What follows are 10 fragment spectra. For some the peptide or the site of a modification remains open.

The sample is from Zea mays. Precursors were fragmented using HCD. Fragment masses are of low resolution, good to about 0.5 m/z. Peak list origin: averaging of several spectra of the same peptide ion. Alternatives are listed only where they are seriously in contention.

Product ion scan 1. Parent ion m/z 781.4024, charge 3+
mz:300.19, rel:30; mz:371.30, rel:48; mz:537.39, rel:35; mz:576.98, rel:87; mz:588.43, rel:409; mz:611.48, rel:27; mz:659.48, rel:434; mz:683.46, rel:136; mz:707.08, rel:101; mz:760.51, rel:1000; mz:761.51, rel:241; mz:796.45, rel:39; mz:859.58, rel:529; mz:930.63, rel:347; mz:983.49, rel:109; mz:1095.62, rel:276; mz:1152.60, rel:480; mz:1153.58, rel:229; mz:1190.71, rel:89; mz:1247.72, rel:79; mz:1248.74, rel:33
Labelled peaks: a3 (371.30); b10++ (576.98); y6 (588.43); y7 (659.48); b5 (683.46); b12++ (707.08); y8 (760.51); y8 13C (761.51); y9 (859.58); y10 (930.63); b9 (1095.62); b10 (1152.60); b10 13C (1153.58); y12 (1190.71); y13 (1247.72); y13 13C (1248.74)
Possible identities:
1. DWPHFVEALGPYAVTAVVAGSR [0.90]
Molecular formula: C109H160N28O30

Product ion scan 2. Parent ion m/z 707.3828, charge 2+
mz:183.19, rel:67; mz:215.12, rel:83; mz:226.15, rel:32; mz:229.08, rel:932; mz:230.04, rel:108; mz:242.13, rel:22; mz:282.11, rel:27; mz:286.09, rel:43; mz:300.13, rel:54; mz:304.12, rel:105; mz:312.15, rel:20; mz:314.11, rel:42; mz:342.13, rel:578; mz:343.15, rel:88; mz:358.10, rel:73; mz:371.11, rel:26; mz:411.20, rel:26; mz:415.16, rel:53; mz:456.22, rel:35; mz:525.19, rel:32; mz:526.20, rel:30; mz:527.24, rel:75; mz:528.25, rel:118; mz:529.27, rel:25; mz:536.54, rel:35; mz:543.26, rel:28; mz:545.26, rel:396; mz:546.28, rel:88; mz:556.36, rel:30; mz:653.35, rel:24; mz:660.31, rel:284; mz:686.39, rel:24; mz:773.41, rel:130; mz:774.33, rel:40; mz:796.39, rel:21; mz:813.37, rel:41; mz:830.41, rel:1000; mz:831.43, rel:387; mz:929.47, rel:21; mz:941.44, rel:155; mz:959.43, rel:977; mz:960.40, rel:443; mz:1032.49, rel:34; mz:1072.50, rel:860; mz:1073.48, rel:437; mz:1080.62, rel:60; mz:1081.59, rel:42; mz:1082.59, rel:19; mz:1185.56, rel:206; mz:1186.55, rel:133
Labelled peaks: b2 (229.08); y2-H2O (286.09); y2 (304.12); a3 (314.11); b3 (342.13); y4-H2O (527.24); y4-NH3 (528.25); y4-NH3 13C (529.27); y4 (545.26); y4 13C (546.28); a5 (556.36); y5 (660.31); y6 (773.41); y6 13C (774.33); y7-NH3 (813.37); y7 (830.41); y7 13C (831.43); y8-H2O (941.44); y8 (959.43); y8 13C (960.40); y9 (1072.50); y9 13C (1073.48); y10 (1185.56); y10 13C (1186.55)
Possible identities:
1. DIILEGLDQIER [0.99]
Molecular formula: C61H104N16O22

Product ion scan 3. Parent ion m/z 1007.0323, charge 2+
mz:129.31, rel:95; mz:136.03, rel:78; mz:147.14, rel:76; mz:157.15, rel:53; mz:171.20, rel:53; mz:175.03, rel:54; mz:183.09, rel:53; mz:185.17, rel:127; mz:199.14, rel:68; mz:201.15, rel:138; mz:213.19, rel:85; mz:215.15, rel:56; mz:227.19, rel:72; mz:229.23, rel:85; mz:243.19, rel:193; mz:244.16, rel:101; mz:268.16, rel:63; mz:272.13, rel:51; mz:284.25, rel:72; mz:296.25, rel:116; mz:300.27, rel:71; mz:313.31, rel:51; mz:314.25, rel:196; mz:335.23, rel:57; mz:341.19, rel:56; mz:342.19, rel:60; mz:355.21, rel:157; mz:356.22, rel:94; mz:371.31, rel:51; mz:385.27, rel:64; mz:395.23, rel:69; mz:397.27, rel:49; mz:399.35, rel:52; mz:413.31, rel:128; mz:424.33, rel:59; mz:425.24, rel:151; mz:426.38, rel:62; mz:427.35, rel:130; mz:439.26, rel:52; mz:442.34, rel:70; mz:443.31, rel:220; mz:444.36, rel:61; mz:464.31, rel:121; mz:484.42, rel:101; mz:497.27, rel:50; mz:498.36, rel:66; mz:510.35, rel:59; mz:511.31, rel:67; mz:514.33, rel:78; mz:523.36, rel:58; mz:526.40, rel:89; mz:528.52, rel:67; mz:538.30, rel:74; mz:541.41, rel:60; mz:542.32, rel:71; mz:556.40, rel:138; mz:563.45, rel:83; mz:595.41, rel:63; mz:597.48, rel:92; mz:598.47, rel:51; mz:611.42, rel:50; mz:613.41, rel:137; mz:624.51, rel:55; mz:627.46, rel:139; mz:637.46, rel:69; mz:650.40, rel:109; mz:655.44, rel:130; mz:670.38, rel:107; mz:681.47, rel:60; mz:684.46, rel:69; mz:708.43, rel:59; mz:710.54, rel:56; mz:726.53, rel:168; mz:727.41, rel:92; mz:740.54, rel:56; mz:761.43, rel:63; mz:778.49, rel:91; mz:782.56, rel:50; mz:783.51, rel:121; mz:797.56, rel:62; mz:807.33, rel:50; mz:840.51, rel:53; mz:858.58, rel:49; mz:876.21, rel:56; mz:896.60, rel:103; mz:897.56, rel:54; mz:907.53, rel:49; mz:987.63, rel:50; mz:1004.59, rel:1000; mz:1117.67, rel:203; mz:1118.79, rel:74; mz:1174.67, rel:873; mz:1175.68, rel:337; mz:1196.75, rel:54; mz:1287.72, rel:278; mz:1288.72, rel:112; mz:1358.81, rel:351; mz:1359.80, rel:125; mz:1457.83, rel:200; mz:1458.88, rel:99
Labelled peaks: y1 (147.14); b2-H2O (183.09); b2 (201.15); b3-H2O (296.25); b3 (314.25); y3 (335.23); b4-H2O (425.24); b4 (443.31); b4 13C (444.36); y4 (464.31); b5-H2O (538.30); b5 (556.40); y5 (563.45); a6 (627.46); b6-H2O (637.46); y6 (650.40); b6 (655.44); b7-H2O (708.43); b7 (726.53); b7 13C (727.41); y7-NH3 (761.43); y7 (778.49); b9 (896.60); b9 13C (897.56); y8 (907.53); y9-NH3 (987.63); y9 (1004.59); y10 (1117.67); y10 13C (1118.79); y11 (1174.67); y11 13C (1175.68); y12 (1287.72); y12 13C (1288.72); y13 (1358.81); y13 13C (1359.80); y14 (1457.83); y14 13C (1458.88)
Possible identities:
1. EALEIVALGLPEQSVEGMK [0.99]
Molecular formula: C88H149N21O30S

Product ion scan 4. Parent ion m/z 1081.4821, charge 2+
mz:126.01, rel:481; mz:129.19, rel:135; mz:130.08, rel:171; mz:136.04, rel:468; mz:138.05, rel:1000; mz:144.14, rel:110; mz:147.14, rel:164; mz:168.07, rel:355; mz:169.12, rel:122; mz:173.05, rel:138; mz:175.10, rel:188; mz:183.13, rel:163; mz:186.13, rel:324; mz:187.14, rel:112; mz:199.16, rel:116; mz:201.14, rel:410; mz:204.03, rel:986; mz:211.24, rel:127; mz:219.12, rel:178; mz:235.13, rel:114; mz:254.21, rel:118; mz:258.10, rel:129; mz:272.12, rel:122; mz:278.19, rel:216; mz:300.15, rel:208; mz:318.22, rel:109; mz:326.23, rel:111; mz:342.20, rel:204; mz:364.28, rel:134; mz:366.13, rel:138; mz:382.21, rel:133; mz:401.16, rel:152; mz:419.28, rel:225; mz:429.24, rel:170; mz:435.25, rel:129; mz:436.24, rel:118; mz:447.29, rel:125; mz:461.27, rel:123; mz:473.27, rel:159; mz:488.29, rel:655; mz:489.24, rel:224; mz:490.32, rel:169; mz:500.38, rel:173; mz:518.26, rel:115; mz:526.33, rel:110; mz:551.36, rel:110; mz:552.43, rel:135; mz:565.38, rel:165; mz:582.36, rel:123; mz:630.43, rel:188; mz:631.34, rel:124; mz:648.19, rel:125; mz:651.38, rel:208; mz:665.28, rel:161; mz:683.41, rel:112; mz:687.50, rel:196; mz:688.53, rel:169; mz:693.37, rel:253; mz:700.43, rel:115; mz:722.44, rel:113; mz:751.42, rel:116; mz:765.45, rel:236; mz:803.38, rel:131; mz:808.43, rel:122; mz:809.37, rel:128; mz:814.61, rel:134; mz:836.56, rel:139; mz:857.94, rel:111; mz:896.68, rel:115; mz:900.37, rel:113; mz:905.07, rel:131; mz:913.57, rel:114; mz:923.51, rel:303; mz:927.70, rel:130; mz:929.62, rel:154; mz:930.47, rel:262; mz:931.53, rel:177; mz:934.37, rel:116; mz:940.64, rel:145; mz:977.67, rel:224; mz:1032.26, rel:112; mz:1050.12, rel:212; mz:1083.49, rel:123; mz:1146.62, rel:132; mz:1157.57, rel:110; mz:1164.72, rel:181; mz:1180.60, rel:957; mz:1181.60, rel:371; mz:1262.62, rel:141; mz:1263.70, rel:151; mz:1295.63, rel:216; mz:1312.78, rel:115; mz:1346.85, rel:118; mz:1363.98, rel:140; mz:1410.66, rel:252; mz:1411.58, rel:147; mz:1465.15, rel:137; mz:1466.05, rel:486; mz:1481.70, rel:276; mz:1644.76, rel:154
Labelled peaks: y1-H2O (129.19); imm. Y (136.04); y1 (147.14); a2 (173.05); b2-H2O (183.13); b2 (201.14); a3 (272.12); y2 (278.19); b3 (300.15); a4 (419.28); b4-H2O (429.24); b4 (447.29); y4 (488.29); y4 13C (489.24); b5-H2O (500.38); b5 (518.26); y5 (651.38); y6 (765.45); y7 (836.56); y8 (923.51); y9 (1083.49); y10 (1180.60); y10 13C (1181.60); y11 (1295.63); y12 (1410.66); y12 13C (1411.58); y13 (1481.70); y14 (1644.76)
Possible identities:
1. EAVFAYADDPC(+57.02)SANYPLMK [0.99]
Molecular formula: C96H140N22O31S2

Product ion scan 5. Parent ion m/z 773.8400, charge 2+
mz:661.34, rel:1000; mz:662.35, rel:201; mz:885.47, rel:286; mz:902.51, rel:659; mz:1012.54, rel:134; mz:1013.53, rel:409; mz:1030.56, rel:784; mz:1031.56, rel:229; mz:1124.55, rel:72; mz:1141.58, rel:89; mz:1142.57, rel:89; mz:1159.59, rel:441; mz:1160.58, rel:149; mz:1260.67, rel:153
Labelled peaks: y5 (661.34); y5 13C (662.35); y7-NH3 (885.47); y7 (902.51); y8-H2O (1012.54); y8-NH3 (1013.53); y8 (1030.56); y8 13C (1031.56); y9-H2O (1141.58); y9-NH3 (1142.57); y9 (1159.59); y9 13C (1160.58); y10 (1260.67)
Possible identities:
1. DGNTEQQINDQER [0.90]
Molecular formula: C59H95N21O28

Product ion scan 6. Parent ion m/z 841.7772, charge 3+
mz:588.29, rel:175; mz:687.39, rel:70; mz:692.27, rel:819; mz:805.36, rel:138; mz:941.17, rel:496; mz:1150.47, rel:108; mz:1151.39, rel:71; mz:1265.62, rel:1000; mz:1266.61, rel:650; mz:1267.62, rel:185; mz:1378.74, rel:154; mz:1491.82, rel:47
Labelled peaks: y6 (692.27); y7 (805.36); y16++ (941.17); y11 (1265.62); y11 13C (1266.61); y12 (1378.74); y13 (1491.82)
Possible identities:
1. DEWVLPYEIIPIIHIPEFGDK [0.90]
Molecular formula: C122H179N25O33

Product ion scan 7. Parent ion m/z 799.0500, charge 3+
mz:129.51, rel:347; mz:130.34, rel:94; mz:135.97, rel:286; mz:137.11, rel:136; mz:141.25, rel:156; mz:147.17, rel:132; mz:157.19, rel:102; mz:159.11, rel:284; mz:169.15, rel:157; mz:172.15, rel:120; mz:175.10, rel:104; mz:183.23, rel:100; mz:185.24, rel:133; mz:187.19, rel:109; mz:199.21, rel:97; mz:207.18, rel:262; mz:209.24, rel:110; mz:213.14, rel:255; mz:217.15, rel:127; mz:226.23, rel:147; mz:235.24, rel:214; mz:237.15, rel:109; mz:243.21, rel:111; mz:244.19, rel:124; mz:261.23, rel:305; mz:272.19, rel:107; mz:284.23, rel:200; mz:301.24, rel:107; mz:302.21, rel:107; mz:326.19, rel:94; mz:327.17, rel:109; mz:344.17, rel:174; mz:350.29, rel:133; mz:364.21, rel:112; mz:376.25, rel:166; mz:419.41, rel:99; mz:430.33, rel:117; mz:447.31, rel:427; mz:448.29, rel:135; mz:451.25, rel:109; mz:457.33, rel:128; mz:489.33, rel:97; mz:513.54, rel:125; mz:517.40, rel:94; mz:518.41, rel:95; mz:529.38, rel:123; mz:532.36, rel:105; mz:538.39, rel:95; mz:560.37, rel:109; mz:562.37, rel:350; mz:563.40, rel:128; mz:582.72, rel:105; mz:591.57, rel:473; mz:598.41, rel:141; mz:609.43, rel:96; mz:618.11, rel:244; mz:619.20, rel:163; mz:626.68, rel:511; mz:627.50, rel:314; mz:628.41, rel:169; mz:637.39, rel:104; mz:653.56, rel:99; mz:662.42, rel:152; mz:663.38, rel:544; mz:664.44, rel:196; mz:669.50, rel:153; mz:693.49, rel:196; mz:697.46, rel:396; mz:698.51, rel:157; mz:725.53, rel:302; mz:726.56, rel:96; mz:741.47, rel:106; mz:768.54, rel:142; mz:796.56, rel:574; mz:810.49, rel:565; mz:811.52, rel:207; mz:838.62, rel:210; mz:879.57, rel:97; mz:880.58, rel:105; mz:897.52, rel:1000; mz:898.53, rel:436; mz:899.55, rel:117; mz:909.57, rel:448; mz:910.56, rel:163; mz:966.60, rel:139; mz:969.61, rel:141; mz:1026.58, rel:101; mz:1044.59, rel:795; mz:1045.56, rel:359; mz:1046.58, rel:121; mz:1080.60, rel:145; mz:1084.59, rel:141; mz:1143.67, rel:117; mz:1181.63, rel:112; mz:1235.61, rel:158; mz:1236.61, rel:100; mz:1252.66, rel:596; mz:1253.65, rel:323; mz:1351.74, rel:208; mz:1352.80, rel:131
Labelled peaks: a2 (141.25); y1 (147.17); imm. W (159.11); b2 (169.15); y2-H2O (243.21); y2-NH3 (244.19); y2 (261.23); b3 (284.23); y3-NH3 (430.33); y3 or b4 (447.31); b5 (560.37); y4 (562.37); y4 13C (563.40); b12++ (626.68); y5 (663.38); y5 13C (664.44); b6 (697.46); b6 13C (698.51); a7 (768.54); b7 (796.56); y6 (810.49); y6 13C (811.52); y7 (897.52); y7 13C (898.53); b8 (909.57); b8 13C (910.56); b9 (966.60); y8-H2O (1026.58); y8 (1044.59); y8 13C (1045.56); b10 (1080.60); y9 (1143.67); b12 (1252.66); b12 13C (1253.65); b13 (1351.74); b13 13C (1352.80)
Possible identities:
1. APDYLHVIGNGDVFSFTDWNK [0.99]
Molecular formula: C111H155N27O33

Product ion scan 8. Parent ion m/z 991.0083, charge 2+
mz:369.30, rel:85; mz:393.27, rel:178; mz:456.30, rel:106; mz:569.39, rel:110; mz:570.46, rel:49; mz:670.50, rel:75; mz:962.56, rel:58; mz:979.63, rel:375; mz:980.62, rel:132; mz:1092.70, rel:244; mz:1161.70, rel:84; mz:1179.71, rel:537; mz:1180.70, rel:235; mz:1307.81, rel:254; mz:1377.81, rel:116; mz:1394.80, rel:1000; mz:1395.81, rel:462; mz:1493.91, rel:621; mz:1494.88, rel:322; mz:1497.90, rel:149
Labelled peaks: y3 (393.27); b6-H2O (569.39); b6-H2O 13C (570.46); y8-NH3 (962.56); y8 (979.63); y8 13C (980.62); y9 (1092.70); y10-H2O (1161.70); y10 (1179.71); y10 13C (1180.70); y11 (1307.81); y12-NH3 (1377.81); y12 (1394.80); y12 13C (1395.81); y13 (1493.91); y13 13C (1494.88)
Possible identities:
1. ESASIVSQSLLQTMLMSR [0.90]
Molecular formula: C82H145N23O29S2

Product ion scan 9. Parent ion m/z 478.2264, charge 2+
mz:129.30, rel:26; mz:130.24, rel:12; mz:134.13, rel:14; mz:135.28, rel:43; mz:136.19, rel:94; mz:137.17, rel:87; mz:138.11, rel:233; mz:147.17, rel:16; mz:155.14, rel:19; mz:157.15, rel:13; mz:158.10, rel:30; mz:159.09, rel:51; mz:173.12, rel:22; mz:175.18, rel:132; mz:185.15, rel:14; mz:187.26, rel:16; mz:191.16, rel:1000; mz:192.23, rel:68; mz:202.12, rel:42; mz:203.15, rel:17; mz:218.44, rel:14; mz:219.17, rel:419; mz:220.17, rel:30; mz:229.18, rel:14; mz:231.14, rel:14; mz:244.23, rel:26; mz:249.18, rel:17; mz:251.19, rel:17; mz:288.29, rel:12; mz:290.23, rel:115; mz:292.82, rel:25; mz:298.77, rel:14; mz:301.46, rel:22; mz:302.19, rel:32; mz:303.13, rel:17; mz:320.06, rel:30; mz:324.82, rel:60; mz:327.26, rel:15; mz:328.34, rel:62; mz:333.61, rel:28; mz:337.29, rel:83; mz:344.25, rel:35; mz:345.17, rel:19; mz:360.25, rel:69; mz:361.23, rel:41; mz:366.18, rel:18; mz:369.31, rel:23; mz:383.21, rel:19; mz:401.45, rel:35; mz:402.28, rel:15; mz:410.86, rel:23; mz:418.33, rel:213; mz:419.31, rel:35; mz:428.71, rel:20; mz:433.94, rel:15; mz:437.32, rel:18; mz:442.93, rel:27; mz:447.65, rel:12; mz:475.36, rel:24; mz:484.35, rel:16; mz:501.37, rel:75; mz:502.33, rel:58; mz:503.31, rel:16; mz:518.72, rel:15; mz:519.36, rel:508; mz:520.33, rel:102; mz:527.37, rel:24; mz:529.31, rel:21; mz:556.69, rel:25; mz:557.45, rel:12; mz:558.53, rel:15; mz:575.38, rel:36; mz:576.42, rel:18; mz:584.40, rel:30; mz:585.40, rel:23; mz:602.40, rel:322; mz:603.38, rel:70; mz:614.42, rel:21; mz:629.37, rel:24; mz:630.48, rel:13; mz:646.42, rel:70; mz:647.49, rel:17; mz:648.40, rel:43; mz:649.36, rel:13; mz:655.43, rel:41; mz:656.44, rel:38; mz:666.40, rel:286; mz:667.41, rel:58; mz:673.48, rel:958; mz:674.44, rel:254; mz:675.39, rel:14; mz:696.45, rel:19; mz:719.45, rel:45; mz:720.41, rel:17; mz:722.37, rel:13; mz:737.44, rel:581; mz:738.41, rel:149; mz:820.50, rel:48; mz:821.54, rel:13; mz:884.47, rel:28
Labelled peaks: imm. W (159.09); y1 (175.18); a2 (191.16); b2 (219.17); b3 (290.23); y2-NH3 (344.25); y3 (418.33); y4-H2O (501.37); y4 (519.36); y5-H2O (648.40); y5 (666.40); y5 13C (667.41); y6-H2O (719.45); y6 (737.44); y6 13C (738.41); y7 (884.47)
Possible identities:
1. AFAM(+15.99)TGWR [0.99]
Molecular formula: C43H62N12O11S

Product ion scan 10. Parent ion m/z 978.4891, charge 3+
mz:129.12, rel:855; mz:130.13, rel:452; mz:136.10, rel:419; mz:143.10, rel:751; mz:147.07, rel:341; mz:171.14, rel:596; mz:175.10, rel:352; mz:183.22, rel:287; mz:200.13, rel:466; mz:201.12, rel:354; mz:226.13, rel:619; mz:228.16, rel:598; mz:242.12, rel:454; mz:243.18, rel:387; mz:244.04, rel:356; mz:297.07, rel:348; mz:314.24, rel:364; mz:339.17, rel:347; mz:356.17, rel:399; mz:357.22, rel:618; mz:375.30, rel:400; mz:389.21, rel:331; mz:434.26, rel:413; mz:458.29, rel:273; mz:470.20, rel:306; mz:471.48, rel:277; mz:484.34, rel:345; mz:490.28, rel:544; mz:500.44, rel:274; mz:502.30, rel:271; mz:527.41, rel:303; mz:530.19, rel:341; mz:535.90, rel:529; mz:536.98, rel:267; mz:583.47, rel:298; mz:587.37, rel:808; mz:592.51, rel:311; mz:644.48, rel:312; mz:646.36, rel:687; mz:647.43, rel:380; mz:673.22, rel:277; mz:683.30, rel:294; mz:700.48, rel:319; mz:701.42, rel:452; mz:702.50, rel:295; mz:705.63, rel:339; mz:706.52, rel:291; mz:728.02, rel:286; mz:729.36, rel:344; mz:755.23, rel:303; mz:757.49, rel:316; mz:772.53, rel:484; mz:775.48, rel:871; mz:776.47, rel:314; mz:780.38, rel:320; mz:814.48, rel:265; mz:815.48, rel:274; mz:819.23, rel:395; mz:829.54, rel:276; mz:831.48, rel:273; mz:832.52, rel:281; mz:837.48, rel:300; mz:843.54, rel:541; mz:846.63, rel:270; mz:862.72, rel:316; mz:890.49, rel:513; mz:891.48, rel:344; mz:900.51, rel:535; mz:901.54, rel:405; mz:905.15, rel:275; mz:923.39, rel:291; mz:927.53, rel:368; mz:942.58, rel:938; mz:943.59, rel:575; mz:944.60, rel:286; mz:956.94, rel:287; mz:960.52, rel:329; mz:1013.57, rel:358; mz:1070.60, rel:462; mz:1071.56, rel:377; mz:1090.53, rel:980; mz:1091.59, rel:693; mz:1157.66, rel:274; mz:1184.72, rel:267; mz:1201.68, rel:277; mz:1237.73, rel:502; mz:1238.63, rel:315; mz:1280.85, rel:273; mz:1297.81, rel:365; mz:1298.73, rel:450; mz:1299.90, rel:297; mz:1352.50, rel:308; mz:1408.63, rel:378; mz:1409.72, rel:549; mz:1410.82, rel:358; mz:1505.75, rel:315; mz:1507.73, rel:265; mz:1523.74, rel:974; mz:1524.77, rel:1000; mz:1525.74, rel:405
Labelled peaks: y1-H2O (129.12); a2 (143.10); y1 (147.07); b2 (171.14); b3 (242.12); b4 (356.17); y3 (375.30); b5 (484.34); y4 (490.28); b10++ (535.90); b11++ (592.51); y6 (646.36); y6 13C (647.43); y7 (775.48); y7 13C (776.47); a8 (815.48); y15++ (819.23); b8 (843.54); y8 (890.49); y8 13C (891.48); b9 (942.58); b9 13C (943.59); b10 (1070.60); b10 13C (1071.56); y10 (1090.53); y10 13C (1091.59); y11 (1237.73); y11 13C (1238.63); b12 (1297.81); y13 (1408.63); y14 (1523.74); y14 13C (1524.77)
Possible identities:
1. AVANKPDFVQLNIN(+0.98)GNFISDEGVDEVK [0.65]
2. AVANKPDFVQLNINGN(+0.98)FISDEGVDEVK [0.25]
Localization is not certain.